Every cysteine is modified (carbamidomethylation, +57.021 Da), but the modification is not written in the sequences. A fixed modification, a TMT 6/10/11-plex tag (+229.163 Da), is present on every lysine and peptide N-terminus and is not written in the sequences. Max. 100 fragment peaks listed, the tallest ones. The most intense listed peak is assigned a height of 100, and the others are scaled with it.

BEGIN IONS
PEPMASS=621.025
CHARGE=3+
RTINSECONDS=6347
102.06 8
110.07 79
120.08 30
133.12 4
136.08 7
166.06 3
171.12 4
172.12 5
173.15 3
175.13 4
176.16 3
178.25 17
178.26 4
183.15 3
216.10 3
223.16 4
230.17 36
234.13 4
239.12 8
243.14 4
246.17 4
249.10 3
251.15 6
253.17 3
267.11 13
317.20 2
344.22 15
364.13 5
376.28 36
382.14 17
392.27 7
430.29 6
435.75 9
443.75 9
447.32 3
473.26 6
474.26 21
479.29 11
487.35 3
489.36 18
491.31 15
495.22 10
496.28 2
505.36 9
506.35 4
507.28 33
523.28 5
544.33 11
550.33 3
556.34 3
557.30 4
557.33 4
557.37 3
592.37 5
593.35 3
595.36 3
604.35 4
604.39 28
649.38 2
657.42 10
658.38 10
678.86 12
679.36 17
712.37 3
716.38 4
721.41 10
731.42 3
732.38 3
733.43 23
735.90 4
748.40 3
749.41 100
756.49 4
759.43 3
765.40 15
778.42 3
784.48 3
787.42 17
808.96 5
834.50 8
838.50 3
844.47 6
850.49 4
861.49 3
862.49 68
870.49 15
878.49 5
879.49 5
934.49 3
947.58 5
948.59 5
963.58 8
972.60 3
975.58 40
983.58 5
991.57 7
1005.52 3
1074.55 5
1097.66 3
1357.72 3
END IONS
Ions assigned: none
ID: no peptide assigned
Precursor neutral mass: 1860.053 Da

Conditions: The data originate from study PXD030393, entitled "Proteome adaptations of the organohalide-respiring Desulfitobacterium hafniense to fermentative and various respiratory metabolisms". The sample was prepared from Desulfitobacterium hafniense DCB-2. Protease used: trypsin. Spectra from Orbitrap Fusion Lumos, fragmentation method HCD.